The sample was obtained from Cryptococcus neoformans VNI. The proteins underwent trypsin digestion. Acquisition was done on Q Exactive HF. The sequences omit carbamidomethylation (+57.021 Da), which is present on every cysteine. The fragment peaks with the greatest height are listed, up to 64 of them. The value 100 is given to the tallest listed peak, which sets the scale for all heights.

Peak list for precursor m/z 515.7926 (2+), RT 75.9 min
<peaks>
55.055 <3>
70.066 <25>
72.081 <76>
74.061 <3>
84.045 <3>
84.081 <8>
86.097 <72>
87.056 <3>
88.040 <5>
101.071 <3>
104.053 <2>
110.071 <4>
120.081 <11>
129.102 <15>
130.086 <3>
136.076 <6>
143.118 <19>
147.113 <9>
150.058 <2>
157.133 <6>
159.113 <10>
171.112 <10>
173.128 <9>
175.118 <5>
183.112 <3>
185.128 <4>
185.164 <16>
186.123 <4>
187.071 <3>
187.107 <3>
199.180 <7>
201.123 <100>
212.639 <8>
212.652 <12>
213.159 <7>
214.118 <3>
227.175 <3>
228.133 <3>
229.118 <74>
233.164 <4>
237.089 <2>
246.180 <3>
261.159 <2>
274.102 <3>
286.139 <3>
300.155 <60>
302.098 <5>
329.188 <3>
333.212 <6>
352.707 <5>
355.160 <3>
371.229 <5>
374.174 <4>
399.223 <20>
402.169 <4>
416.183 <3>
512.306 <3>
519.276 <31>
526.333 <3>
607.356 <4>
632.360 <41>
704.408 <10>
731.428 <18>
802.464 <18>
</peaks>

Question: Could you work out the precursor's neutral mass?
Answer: 1029.571 Da. Working: subtract the proton mass 1.00728 from the m/z, then multiply by 2.

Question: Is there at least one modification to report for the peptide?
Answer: No, there is none to report.

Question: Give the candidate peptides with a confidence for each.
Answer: {"DLAVLGESVK": 0.99}

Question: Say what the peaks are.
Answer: a2+ 201.123, imm. V 72.081, b2+ 229.118, imm. L/I 86.097, b3+ 300.155, y6+ 632.360, y5+ 519.276, b4+ 399.223, internal-AV-CO 143.118, y7+ 731.428, y8+ 802.464, internal-VL-CO 185.164, y1-H2O+ 129.102, internal-AV 171.112, internal-SV-CO 159.113, y1+ 147.113, imm. K-NH3 84.081, internal-VL 213.159, y3+ 333.212, internal-LA-CO 157.133, a4+ 371.229, a1+ 88.040, internal-LA 185.128, internal-SV 187.107, imm. E-H2O 84.045, internal-GE 187.071, y1-NH3+ 130.086, internal-GES 274.102, b5+ 512.306, y2+ 246.180

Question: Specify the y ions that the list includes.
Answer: y1, y2, y3, y5, y6, y7 and y8.